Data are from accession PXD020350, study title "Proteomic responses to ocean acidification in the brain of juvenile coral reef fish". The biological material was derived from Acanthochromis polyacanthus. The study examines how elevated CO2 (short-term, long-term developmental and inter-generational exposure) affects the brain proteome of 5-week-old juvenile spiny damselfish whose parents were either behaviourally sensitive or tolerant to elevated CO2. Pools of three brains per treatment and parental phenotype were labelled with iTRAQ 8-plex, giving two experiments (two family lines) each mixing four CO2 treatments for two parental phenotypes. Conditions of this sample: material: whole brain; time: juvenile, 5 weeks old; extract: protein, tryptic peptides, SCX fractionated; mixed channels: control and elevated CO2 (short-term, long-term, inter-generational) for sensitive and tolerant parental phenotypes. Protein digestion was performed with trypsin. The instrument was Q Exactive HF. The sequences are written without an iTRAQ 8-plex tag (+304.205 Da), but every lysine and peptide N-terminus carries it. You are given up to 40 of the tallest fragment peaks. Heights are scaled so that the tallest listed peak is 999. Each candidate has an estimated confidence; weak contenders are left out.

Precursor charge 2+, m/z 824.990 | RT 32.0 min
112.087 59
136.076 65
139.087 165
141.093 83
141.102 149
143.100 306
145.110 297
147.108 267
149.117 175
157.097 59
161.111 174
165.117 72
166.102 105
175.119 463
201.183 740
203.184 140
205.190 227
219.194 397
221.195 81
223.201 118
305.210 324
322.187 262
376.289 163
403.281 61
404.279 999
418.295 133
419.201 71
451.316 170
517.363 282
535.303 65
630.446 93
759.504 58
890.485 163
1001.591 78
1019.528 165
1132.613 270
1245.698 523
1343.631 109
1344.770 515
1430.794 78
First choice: VILENQIVNFR [0.99]
Mods: only the fixed ones | Monoisotopic mass: 1647.9615 Da | Explained intensity: 43% | Residues the ladder does not order: N5-Q6, V8-N9
Assigned peaks: 175.119 -> y1 +R; 322.187 -> y2 +F; 535.303 -> y4 +VN; 890.485 -> y7 +NQI; 1019.528 -> y8 +E; 1132.613 -> y9 +L; 1245.698 -> y10 +I; 404.279 -> b1 +V; 517.363 -> b2 +I; 630.446 -> b3 +L; 759.504 -> b4 +E; 1001.591 -> b6 +NQ; 419.201 -> y3-NH3; 376.289 -> a1; 112.087 -> Imm-R-NH3